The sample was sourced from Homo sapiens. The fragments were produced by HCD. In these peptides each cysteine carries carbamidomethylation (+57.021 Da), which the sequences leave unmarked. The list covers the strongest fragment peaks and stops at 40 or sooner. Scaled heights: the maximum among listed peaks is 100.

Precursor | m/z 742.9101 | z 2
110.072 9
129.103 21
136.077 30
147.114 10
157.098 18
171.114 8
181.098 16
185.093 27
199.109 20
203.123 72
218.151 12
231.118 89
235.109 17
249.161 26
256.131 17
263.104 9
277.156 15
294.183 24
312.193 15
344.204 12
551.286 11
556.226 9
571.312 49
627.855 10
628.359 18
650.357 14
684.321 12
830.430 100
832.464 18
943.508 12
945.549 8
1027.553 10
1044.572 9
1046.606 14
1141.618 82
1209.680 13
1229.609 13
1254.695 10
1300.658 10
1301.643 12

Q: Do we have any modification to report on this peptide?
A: No modification to report.

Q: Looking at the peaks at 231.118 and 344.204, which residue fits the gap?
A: Gap 113.086: leucine or isoleucine (L/I), residue mass 113.084.

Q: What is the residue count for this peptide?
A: Number of residues: 13.

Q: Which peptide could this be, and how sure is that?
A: MVLPTIPEEEAKK 99%

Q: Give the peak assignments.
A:
y_7 830.43
b_2 231.12
y_10 1141.62
a_2 203.12
y_10++ 571.31
int(LPT-H2O) 294.18
y_1-H2O 129.10
int(PT) 199.11
int(PT-H2O) 181.10
int(LPT) 312.19
int(PEEEAK) 684.32
b_3 344.20
y_8 943.51
y_11++ 627.86
y_11 1254.70
y_1 147.11
y_9 1044.57
int(PEEEA) 556.23
int(PT-CO) 171.11